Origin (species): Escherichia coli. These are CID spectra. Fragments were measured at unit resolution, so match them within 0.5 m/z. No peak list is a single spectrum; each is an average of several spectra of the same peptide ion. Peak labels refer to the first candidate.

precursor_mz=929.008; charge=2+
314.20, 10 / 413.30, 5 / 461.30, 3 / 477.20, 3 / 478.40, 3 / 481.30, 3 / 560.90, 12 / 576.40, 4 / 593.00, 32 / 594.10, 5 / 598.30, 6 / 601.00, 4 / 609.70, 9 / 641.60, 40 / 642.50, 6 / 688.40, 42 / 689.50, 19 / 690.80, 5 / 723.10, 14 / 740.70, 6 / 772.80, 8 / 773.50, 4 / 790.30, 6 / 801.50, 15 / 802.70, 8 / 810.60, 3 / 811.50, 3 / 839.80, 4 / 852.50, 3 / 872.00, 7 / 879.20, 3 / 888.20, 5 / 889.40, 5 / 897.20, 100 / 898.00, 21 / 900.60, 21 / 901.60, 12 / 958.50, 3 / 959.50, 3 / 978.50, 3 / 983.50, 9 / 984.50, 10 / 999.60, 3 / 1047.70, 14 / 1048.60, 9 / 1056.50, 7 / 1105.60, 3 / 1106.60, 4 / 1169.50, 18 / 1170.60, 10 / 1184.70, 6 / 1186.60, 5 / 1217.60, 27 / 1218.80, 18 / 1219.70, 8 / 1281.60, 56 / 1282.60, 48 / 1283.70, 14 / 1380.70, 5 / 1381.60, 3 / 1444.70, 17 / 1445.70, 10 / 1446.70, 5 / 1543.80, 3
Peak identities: 688.40 y6 | 801.50 y7 | 900.60 y8 | 1047.70 y9 | 1184.70 y10 | 593.00 y10²⁺ | 1281.60 y11 | 641.60 y11²⁺ | 1444.70 y12 | 723.10 y12²⁺ | 1543.80 y13 | 314.20 b3 | 413.30 b4 | 576.40 b5 | 810.60 b7 | 1056.50 b9 | 1169.50 b10 | 461.30 y4-NH3 | 689.50 y6 iso1 | 901.60 y8 iso1 | 1048.60 y9 iso1 | 1170.60 b10 iso1 | 1282.60 y11 iso1 | 1445.70 y12 iso1
Possible identities:
1. DVVVYPHM(ox)VIPLFVGR, high, 99%
Modifications: oxidation on M8
Monoisotopic mass: 1856.0019 Da
Bond coverage: 8 of 15
Protein: Lon protease (lon, P0A9M0)
Order not shown by the fragments: D1-V3, P11-R16